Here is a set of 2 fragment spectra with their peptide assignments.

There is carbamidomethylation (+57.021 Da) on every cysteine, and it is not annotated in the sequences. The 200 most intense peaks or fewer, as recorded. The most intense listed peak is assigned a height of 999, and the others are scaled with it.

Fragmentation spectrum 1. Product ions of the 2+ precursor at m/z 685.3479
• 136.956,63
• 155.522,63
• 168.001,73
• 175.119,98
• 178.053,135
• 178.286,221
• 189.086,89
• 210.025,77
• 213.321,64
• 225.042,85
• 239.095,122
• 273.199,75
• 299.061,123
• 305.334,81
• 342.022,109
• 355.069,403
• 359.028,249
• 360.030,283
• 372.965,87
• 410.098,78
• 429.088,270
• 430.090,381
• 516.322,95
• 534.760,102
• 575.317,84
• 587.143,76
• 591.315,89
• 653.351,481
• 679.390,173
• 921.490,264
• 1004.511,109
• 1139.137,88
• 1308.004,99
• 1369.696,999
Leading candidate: TSLM(ox)NQYVNKR (very high)
Calculated mass: 1368.6820 Da; Matched intensity: 41%; Observed mass: 1368.681 Da; Residues the ladder does not order: T1-S2, N5-Q6, V8-K10
Marked peaks: y1 at 175.12; b2 at 189.09; y4 at 516.32; y8^2+ at 534.76; y9^2+ at 591.32; p-CH4SO^2+ at 653.35; y5 at 679.39; y7 at 921.49; p at 1369.70

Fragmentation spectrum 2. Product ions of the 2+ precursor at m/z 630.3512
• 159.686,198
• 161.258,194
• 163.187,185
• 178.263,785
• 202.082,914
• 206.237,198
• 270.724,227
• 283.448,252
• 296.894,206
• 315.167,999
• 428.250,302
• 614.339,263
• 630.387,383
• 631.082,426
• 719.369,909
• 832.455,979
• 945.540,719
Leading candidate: SNILIATDVASR (high)
Calculated mass: 1258.6881 Da; Matched intensity: 59%; Observed mass: 1258.688 Da; Residues the ladder does not order: S1-N2, A6-R12
Marked peaks: b2 at 202.08; b3 at 315.17; b4 at 428.25; y7 at 719.37; y8 at 832.46; y9 at 945.54

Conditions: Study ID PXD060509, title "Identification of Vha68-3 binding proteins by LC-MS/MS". Sample: Drosophila melanogaster. The study identifies proteins that bind Vha68-3 in Drosophila S2 cells. HA-tagged Vha68-3 was expressed and immunoprecipitated with anti-HA beads, and bound proteins were identified by label-free LC-MS/MS and compared with a control immunoprecipitation. HA-tag immunoprecipitation from transfected S2 cells; SDS-PAGE, in-gel trypsin digestion, StageTip desalting; Easy-nLC 1200 C18 nanoLC, Orbitrap Fusion Lumos DDA with HCD; label-free quantification. Conditions of this sample: strain: S2 cell line; material: cells; extract: anti-HA immunoprecipitate, in-gel digest. Digestion was done with trypsin. The peptides were measured on Orbitrap Fusion Lumos. These are deconvoluted peaks, so an ion of higher charge, the precursor included, can appear at its 1+ m/z.